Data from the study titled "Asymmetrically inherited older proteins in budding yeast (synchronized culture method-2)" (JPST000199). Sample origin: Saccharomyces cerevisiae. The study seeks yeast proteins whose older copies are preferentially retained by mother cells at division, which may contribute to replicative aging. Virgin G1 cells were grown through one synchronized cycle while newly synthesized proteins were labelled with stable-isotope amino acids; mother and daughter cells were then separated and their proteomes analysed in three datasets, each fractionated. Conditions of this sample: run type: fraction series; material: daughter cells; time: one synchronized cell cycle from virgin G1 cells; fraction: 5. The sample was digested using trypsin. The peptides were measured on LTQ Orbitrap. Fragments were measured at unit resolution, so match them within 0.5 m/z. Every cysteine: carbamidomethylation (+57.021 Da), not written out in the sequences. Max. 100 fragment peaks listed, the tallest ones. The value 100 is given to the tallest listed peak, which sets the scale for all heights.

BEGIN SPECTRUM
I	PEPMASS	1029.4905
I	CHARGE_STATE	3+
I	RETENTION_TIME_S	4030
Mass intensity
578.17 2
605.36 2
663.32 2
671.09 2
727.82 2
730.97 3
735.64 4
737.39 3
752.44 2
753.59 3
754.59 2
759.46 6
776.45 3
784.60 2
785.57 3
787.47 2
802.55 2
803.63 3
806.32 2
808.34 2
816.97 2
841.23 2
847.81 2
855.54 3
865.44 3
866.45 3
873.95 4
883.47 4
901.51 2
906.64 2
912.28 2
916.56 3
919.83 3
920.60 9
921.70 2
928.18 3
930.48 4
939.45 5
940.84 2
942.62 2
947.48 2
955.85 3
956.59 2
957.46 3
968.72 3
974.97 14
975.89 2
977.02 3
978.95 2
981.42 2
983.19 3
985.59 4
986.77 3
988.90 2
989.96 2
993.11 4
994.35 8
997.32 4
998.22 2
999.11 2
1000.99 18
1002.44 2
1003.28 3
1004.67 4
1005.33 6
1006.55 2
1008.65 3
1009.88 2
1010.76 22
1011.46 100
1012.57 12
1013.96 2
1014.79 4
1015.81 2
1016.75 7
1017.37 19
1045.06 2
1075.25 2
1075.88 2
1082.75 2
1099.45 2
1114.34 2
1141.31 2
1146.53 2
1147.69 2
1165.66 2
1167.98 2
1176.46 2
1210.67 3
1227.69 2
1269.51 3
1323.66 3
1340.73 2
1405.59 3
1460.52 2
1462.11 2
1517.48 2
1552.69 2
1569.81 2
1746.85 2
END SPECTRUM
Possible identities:
- QRPMTTAAEGALINDGPDTNLNANNTQMK 0.90
Mods: none
Chemical formula: C125H208N40O47S2
Theoretical neutral mass: 3085.4557 Da
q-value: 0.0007
Species: Saccharomyces cerevisiae
Marked peaks:
920.60,y8
1016.75,y9-NH3
735.64,y6
785.57,b15 2+
1405.59,b27 2+
968.72,b9-H2O
1147.69,y10
921.70,y8 isotope